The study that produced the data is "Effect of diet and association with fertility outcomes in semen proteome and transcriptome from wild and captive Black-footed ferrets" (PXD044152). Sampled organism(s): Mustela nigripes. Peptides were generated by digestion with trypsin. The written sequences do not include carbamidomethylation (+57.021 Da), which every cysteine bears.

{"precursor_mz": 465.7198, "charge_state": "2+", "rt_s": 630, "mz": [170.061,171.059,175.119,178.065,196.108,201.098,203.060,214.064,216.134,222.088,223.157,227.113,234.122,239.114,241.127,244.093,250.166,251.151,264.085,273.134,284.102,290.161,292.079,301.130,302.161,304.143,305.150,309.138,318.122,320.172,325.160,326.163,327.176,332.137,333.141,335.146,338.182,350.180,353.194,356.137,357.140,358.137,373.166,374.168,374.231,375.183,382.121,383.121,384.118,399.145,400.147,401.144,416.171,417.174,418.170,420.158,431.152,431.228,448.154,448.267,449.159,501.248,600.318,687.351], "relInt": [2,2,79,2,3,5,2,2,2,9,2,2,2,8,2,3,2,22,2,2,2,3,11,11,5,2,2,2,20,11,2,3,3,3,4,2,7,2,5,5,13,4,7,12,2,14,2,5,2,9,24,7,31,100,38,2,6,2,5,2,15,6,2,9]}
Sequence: DQSVYYR (95%)
Modified residues: none | Formula: C41H59N11O14 | Calculated mass: 929.4243 Da | Precursor mass error: +0.8 ppm | Bond coverage: 5 of 6 | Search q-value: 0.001 | Protein: GLIPR1 like 2 (GLIPR1L2, M3Z1A5)
Assigned peaks: 175.119 -> y1; 320.172 -> y2-H2O; 687.351 -> y5; 338.182 -> y2; 501.248 -> y3; 244.093 -> b2; 600.318 -> y4